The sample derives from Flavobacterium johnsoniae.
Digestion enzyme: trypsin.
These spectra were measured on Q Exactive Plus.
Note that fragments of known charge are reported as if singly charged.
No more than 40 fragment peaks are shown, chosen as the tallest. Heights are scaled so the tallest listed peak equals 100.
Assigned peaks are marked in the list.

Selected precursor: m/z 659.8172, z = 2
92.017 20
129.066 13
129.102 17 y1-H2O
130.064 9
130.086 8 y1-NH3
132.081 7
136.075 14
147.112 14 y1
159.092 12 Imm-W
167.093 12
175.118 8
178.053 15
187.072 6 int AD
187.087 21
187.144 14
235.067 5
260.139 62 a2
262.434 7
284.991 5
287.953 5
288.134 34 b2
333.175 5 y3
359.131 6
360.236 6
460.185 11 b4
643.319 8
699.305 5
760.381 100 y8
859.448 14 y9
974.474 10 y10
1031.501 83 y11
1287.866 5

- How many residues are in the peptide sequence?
  The peptide has 13 residues.

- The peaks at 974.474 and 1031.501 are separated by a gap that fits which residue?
  The spacing of 57.027 matches glycine (G), whose residue mass is 57.021.

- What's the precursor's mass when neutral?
  Result 1317.620 Da; calc: (m/z − 1.00728) × 2.

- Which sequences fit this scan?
  * TWGDVPSTAAADK (almost certain)